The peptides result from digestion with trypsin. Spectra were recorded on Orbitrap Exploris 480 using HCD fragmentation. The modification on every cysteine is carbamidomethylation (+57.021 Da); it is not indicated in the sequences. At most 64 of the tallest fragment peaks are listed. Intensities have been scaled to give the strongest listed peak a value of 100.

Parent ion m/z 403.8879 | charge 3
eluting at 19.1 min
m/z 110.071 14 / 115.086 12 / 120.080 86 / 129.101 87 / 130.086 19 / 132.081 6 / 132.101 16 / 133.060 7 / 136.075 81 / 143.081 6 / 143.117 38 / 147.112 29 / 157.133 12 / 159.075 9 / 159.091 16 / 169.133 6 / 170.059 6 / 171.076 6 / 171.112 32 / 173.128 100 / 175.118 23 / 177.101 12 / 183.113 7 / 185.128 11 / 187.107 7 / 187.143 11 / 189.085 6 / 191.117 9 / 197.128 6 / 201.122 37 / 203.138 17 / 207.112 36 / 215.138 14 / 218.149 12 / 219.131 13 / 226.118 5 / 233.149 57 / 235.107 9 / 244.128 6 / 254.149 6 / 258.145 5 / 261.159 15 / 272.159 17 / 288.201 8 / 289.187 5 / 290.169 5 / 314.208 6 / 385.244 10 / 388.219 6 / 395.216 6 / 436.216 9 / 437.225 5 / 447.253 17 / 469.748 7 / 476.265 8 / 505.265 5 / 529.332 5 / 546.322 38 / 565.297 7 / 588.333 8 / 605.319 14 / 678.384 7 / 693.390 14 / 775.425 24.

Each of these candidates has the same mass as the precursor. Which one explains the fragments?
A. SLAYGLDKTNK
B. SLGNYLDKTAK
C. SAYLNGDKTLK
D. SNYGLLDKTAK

Best fit: A
Matched fragment ions of the b and y series: 9 for A, 5 for B, 4 for C and 2 for D.

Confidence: 0.99
Ion assignments:
y1	147.112
y2	261.159
y7	775.425
y7²⁺	388.219
y8²⁺	469.748
y9²⁺	505.265
b2	201.122
b3	272.159
b6	605.319
y1-H2O	129.101
y1-NH3	130.086
y2-NH3	244.128
b2-H2O	183.113
b3-H2O	254.149
a2	173.128
imm Y	136.075